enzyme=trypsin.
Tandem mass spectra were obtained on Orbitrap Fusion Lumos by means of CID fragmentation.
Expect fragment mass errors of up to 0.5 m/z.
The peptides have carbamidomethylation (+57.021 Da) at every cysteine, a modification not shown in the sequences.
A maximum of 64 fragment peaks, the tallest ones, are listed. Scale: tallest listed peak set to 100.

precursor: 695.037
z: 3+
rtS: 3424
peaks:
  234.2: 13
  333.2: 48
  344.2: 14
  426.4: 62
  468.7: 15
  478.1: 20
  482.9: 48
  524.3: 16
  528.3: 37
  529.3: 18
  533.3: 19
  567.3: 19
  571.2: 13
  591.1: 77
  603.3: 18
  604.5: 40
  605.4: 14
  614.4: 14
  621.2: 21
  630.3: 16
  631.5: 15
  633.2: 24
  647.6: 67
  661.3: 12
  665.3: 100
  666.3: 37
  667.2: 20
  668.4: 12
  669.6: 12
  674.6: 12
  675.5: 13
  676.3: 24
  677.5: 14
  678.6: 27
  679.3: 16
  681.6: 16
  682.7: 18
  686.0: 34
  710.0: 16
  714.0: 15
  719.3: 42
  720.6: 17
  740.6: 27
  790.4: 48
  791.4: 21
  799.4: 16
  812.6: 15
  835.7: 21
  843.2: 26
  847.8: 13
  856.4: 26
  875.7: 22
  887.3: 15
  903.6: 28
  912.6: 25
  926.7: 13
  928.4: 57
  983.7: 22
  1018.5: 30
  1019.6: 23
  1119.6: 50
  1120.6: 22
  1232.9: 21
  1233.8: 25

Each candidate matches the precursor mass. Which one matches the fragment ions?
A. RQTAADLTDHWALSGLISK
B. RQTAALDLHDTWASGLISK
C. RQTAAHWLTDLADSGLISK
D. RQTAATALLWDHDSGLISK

RQTAAHWLTDLADSGLISK, choice C.

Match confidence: 99%
Peak annotations: b6 at 665.3; b10 2+ at 591.1; b11 2+ at 647.6; b7 2+ at 426.4; y11 at 1119.6; y8 at 790.4; b6 2+ at 333.2; b8 2+ at 482.9; y7 at 719.3; y6 at 604.5; b5 at 528.3; b6 M+1 at 666.3; y10 at 1018.5; y9 at 903.6; b13 2+ at 740.6; y10 M+1 at 1019.6; y11 M+1 at 1120.6; y8 M+1 at 791.4; b9 2+ at 533.3; b12 2+ at 682.7; b9-H2O 2+ at 524.3; y13 2+ at 710.0; b15 2+ at 812.6; y6 M+1 at 605.4; y2 at 234.2